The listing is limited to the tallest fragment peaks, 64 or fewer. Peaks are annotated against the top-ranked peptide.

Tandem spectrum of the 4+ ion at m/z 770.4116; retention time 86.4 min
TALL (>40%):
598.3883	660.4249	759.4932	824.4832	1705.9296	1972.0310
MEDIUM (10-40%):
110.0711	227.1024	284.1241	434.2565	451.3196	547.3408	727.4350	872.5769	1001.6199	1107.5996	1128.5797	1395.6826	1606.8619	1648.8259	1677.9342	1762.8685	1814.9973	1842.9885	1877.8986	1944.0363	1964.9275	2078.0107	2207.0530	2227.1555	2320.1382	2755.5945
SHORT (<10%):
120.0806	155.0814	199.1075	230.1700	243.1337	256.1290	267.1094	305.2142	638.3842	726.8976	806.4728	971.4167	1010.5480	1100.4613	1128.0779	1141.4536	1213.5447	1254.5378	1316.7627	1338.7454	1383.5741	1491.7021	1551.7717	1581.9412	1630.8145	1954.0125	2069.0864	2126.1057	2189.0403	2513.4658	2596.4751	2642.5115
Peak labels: -
Top candidate: no peptide assigned

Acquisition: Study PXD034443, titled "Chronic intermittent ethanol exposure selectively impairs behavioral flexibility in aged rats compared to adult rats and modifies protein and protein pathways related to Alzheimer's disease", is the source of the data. The sample originates from Rattus norvegicus. Experimental condition: material: hippocampus; time: aged (70 weeks old at start); tmt mix: ethanol gavage and water gavage rats; fraction: 19. Cleaved with trypsin. The data come from Q Exactive HF.